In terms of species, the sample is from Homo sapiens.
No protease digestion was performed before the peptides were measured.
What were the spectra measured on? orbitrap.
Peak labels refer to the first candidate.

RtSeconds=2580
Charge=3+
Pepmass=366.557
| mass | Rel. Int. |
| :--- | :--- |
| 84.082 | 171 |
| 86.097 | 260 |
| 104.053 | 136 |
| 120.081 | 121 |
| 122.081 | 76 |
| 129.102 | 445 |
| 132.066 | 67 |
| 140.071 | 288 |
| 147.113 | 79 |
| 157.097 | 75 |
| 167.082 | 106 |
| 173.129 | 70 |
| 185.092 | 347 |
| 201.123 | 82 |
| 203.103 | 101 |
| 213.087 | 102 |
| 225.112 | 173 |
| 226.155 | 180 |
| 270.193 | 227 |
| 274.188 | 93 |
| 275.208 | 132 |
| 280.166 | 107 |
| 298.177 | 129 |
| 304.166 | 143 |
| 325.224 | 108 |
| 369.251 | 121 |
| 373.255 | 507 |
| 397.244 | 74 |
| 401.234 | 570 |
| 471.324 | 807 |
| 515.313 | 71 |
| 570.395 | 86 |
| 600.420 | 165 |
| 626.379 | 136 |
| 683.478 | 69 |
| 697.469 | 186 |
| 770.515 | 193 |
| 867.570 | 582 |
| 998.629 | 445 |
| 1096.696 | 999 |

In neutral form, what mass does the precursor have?
1096.649 Da, obtained as 3 × (m/z − 1.00728).

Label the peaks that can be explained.
- 84.08: imm. K-17
- 86.10: imm. L/I
- 129.10: y1-18
- 147.11: y1
- 203.10: a2
- 213.09: b2-18
- 275.21: y2
- 280.17: int(PSL-18)
- 298.18: int(PSL)
- 325.22: int(PVK)
- 397.24: int(PSLV)
- 471.32: y4
- 570.40: y5
- 683.48: y6
- 770.52: y7
- 867.57: y8

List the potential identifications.
  ETPSLVPVKK	99%
Probable co-eluting peptide: RLMPKVVRV (3+), giving b2 270.19, y2 274.19, y3 373.26, b3 401.23, y5 600.42, b5 626.38, y6 697.47